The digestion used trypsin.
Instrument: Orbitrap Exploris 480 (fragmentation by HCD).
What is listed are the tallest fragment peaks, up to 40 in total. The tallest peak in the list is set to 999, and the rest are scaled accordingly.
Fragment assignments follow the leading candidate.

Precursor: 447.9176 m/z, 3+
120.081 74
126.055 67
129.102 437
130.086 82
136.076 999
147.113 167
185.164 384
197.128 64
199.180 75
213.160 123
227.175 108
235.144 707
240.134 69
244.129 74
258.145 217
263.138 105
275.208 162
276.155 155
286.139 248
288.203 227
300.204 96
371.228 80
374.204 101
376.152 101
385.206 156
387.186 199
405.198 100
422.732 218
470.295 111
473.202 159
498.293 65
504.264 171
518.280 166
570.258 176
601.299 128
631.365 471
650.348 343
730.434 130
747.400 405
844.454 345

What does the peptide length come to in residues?
Number of residues: 12.

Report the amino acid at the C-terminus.
Lysine [K].

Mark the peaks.
147.113 y1+
275.208 y2+
650.348 y5+
747.400 y6+
374.204 y6++
844.454 y7+
422.732 y7++
213.160 b2+
385.206 b4+
498.293 b5+
129.102 y1-H2O+
130.086 y1-NH3+
185.164 a2+
470.295 a5+
244.129 int DK
286.139 int LDG
376.152 int PYD
473.202 int PPYD
570.258 int PPPYD
601.299 int PPYDK
136.076 Imm-Y

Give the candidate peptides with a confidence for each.
VLDGIPPPYDKK [high]

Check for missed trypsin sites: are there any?
1, after K11.

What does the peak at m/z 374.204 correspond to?
Peak m/z 374.204 -> y6++: the last 6 residues (PPYDKK), charge 2+.